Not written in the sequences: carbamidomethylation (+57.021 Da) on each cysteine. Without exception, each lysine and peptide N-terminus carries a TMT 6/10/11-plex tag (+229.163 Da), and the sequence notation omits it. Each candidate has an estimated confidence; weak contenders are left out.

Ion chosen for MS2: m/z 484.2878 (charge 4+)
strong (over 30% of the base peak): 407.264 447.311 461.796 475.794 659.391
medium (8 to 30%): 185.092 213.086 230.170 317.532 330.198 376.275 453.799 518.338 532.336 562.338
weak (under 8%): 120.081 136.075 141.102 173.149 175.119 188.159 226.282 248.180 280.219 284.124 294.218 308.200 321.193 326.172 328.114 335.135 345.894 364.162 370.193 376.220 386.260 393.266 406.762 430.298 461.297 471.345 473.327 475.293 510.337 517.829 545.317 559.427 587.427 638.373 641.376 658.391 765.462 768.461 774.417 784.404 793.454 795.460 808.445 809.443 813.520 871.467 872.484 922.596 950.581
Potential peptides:
1. KPEHIPDPDAK, probability 99%
Modified residues: only the fixed ones | Formula: C79[13C]12H147N18[15N]3O24 | Theoretical neutral mass: 1933.1241 Da | Mass error: -1.1 ppm | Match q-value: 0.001 | Protein: Calreticulin (CALR, P27797) | Position in protein: 238-248 | Measured neutral mass: 1933.122 Da | Cleavage: one end was not made by the enzyme | Order taken from the database: P2-E3
Fragment annotation: y1+ = 376.275, y2+ = 447.311, y3+ = 562.338, y4+ = 659.391, y4++ = 330.198, y5+ = 774.417, y6+ = 871.467, b1+ = 587.427, b1++ = 294.218, b3+ = 813.520, b3++ = 407.264, b4+ = 950.581, b4++ = 475.794, b4+++ = 317.532, b5++ = 532.336, b7++ = 638.373, y3-NH3+ = 545.317, y4-H2O+ = 641.376, y4-H2O++ = 321.193, a1+ = 559.427, internal-PD-CO = 185.092, internal-PD = 213.086, internal-PDA = 284.124, internal-IPD = 326.172, internal-DPD = 328.114, internal-PEH = 364.162, whole tag = 230.170

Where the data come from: The sample comes from Homo sapiens. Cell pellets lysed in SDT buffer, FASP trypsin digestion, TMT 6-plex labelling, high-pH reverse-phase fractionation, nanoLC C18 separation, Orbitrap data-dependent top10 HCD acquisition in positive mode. The sample: strain: SaOS-2; material: osteosarcoma cells; tmt mix: MST4 overexpression and empty vector control, three replicates each. Digestion of the proteins employed trypsin. Peptides were fragmented with HCD and the spectra were recorded on Orbitrap Fusion.